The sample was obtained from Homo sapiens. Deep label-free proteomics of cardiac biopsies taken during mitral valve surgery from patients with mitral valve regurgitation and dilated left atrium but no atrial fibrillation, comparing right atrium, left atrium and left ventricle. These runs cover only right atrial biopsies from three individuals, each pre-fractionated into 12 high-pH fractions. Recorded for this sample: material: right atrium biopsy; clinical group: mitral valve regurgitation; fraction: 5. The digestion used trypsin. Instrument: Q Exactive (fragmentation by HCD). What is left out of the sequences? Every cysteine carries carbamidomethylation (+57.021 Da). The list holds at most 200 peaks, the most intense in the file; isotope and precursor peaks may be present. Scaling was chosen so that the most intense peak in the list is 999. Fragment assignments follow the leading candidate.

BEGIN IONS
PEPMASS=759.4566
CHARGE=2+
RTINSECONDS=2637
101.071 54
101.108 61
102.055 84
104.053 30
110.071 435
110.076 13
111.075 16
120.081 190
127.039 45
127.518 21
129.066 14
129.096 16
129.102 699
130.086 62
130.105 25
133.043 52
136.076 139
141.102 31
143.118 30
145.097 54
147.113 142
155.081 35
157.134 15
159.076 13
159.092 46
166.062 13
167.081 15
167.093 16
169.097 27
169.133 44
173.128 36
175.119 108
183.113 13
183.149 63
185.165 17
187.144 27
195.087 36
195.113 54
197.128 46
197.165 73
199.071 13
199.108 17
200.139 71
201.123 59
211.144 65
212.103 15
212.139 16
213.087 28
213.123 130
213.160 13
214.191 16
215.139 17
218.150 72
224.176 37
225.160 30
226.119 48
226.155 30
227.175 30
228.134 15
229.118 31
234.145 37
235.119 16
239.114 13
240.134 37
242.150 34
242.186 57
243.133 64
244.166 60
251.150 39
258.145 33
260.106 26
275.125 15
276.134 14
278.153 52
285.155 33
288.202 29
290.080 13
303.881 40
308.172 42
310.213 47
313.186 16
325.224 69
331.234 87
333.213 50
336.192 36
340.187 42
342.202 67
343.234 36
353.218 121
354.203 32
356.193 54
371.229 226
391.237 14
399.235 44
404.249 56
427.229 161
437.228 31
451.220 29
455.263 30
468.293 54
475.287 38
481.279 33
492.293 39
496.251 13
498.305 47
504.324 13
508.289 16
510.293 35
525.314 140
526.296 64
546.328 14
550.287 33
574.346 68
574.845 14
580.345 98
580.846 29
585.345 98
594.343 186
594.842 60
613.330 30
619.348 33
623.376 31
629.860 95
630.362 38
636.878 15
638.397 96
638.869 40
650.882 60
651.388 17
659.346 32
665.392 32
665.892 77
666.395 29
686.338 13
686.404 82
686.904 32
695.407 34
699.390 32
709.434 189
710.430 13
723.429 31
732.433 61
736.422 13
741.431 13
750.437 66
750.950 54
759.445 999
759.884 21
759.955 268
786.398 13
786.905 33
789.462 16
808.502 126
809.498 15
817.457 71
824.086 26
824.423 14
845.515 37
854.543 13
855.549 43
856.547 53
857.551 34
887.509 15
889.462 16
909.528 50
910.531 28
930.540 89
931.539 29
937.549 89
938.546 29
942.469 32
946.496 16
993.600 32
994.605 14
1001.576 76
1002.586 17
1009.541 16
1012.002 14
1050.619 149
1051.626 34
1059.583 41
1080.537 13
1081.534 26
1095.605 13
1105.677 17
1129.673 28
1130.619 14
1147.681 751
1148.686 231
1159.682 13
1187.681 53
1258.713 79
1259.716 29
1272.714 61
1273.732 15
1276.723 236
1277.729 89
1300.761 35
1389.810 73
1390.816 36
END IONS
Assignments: y1 (147.113) | y2 (218.150) | y3 (331.234) | y4 (468.293) | y5 (525.314) | y6 (638.397) | y7 (709.434) | y8 (808.502) | y9 (937.549) | y11 (1147.681) | y11(2+) (574.346) | y12 (1276.723) | y12(2+) (638.869) | y13 (1389.810) | y13(2+) (695.407) | b2 (242.186) | b3 (371.229) | b9 (993.600) | b10 (1050.619) | b11 (1187.681) | b11(2+) (594.343) | b12 (1300.761) | b12(2+) (650.882) | b13(2+) (686.404) | y1-H2O (129.102) | y1-NH3 (130.086) | y2-H2O (200.139) | y2-NH3 (201.123) | y5-NH3 (508.289) | y11-H2O (1129.673) | y12-H2O (1258.713) | y12-H2O(2+) (629.860) | b2-H2O (224.176) | b2-NH3 (225.160) | b3-H2O (353.218) | b3-NH3 (354.203) | a1 (101.108) | a2 (214.191) | a3 (343.234) | a11 (1159.682) | int(GH-CO) (167.093) | int(PL-CO) (183.149) | int(GH) (195.087) | int(PL) (211.144) | int(IE-CO) (215.139) | int(EV) (229.118) | int(ALG) (242.150) | int(IE) (243.133) | int(HL) (251.150) | int(LGH) (308.172) | int(IEP) (340.187) | int(LEV) (342.202) | int(PLEVA) (510.293) | int(PLEVAL) (623.376) | immonium E (102.055) | immonium H (110.071) | immonium H+i (111.075) | y1-H2O+i (130.105) | y11(2+)+i (574.845) | b11(2+)+i (594.842) | y12-H2O(2+)+i (630.362) | b12(2+)+i (651.388) | b13(2+)+i (686.904) | y9+i (938.546) | b9+i (994.605) | b10+i (1051.626) | y11+i (1148.686) | y12-H2O+i (1259.716) | y12+i (1277.729) | y13+i (1390.816)
Interpretation: KIEPLEVALGHLAK [firm, 99%]
Molecular formula: C70H120N18O19; Calculated mass: 1516.8977 Da; Bond coverage: 12 of 13; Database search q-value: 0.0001; Measured neutral mass: 1516.899 Da; Residues whose order the peaks leave open: P4-L5